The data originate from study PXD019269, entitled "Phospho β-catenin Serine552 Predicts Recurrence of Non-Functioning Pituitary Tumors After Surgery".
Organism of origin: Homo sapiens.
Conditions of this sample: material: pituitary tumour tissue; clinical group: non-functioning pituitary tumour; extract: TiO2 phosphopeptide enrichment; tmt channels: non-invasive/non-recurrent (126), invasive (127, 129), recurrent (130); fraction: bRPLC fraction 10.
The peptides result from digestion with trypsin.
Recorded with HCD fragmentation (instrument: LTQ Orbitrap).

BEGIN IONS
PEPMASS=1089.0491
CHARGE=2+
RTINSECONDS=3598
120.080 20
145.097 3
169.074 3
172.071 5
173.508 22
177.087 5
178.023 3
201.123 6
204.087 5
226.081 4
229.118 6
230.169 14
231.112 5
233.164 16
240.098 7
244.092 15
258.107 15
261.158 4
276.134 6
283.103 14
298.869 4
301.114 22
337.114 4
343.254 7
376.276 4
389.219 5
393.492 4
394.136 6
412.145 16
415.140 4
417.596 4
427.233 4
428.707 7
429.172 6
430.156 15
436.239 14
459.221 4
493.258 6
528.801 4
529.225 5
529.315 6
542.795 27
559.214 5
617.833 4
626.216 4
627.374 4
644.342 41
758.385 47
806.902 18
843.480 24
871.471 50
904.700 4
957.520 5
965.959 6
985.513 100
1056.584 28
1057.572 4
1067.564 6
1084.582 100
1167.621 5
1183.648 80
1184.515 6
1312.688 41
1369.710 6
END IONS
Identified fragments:
  120.080 imm(F)
  172.071 internal GN
  177.087 y2
  201.123 internal IS
  226.081 internal NE-H2O
  229.118 internal VE
  230.169 intact tag
  233.164 internal FI-CO
  240.098 internal EQ-H2O
  244.092 internal NE
  258.107 internal EQ
  261.158 internal FI
  276.134 internal QF
  283.103 internal EGN-H2O
  301.114 internal EGN
  343.254 b1
  389.219 internal QFI
  429.172 internal GNEQ
  430.156 internal EGNE
  529.315 b3
  644.342 b4
  758.385 b5
  871.471 b6
  957.520 a7
  985.513 b7
  1056.584 a8
  1084.582 b8
  1183.648 b9
  1312.688 b10
  1369.710 b11
Plausible peptides:
  [TMT6plex]-LGEDNINVVEGNEQFISA, near certain, 99%
Modified residues: a TMT 6/10/11-plex tag on the N-terminus
Chemical formula: C91[13C]4H150N23[15N]O34
Precursor error: -0.7 ppm
Explained intensity: 74%
Backbone bonds with an ion: 11 of 17
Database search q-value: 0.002
Source protein: Serine protease 1 (PRSS1, P00760)
Protein positions: 73-90
Precursor neutral mass: 2176.084 Da
Order not fixed by the main ion series: G2-E3, N12-I16, S17-A18